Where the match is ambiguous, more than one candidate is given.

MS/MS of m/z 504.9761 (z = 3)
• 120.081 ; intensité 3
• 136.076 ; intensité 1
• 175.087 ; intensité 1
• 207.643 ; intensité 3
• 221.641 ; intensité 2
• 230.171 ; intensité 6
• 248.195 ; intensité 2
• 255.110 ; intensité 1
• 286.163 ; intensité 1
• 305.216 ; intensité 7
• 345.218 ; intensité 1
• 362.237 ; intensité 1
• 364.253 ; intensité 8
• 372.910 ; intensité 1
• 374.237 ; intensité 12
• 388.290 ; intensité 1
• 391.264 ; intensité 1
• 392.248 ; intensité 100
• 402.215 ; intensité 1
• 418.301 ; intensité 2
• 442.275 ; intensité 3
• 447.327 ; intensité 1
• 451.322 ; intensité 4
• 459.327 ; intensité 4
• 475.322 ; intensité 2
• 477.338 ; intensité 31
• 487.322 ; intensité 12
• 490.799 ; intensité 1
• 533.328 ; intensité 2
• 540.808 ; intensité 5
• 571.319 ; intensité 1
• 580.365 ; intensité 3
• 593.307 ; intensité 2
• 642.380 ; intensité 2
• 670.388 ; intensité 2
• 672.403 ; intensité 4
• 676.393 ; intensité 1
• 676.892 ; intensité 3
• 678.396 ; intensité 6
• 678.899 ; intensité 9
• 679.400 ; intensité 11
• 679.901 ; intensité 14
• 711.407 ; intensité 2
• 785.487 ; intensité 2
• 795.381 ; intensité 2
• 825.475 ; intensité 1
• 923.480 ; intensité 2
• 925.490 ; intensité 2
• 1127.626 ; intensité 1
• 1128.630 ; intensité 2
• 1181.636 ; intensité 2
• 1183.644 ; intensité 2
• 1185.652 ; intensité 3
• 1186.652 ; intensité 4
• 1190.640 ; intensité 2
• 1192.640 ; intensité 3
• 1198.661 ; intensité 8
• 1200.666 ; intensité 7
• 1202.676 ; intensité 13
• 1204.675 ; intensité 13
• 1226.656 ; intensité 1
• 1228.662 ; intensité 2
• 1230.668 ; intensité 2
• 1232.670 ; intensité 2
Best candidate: (+304.21)-IDRIMEK(+304.21) (prob. 55%); else (+304.21)-IDRLMEK(+304.21) (prob. 35%)
Leucine and isoleucine cannot be told apart here.
Matched peaks, assuming the first: 451.322 -> y1; 580.365 -> y2; 711.407 -> y3; 490.799 -> y5++; 418.301 -> b1; 533.328 -> b2; 345.218 -> b3++; 672.403 -> b3-NH3; 785.487 -> b4-NH3; 305.216 -> whole tag

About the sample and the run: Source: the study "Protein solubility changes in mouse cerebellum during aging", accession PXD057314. This sample is of Mus musculus origin. The study examines how protein solubility in mouse cerebellum changes with age, profiling soluble and insoluble (insolubilome) tissue fractions. Samples were pooled in one 18-plex TMT set, and each run is one basic pH reverse phase fraction of that pooled mix. The sample: run type: fraction series; material: cerebellum; fraction: 20. Protein cleavage by trypsin. Acquired on Orbitrap Exploris 480 with HCD.